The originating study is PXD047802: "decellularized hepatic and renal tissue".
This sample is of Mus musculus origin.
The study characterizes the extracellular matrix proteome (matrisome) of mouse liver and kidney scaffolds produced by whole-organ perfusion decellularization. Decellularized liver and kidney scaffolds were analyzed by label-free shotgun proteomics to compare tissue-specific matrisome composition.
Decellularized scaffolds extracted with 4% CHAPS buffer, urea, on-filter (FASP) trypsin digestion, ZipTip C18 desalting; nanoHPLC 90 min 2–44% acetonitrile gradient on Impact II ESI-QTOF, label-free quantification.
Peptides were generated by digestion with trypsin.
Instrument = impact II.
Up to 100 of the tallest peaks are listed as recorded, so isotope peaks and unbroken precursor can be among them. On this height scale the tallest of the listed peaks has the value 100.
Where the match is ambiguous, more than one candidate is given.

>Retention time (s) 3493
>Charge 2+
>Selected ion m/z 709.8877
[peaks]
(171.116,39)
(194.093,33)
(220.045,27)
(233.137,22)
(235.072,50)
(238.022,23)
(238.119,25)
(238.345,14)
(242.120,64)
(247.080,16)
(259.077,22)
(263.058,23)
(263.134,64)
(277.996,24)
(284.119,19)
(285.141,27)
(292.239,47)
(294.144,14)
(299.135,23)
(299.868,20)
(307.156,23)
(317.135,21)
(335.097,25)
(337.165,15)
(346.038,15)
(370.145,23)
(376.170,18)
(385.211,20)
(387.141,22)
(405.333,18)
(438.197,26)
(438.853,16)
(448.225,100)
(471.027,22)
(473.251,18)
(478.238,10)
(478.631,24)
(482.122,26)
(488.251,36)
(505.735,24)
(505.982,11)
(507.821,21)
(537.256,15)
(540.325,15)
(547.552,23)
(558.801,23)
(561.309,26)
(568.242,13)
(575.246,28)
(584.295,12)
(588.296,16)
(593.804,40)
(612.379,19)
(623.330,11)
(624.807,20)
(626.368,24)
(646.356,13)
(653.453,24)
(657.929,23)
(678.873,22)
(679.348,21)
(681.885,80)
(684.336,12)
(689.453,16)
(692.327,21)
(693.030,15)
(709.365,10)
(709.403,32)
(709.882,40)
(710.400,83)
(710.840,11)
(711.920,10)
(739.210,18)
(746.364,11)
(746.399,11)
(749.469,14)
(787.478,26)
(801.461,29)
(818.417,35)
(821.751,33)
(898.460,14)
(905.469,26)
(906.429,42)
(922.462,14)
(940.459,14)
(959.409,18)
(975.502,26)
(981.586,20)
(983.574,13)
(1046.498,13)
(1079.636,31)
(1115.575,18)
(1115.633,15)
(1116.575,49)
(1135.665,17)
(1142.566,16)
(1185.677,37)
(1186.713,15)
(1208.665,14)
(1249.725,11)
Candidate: GP[Oxidation]P[Oxidation]GPPPLILP[Oxidation]GMK (confidence 0.30); or GP[Oxidation]P[Oxidation]GPPPLILPGM[Oxidation]K (confidence 0.10)
What each peak is for the first candidate: 284.119 b3, 438.197 b5, 448.225 y4, 561.309 y5, 787.478 y7, 981.586 y9, 1135.665 y11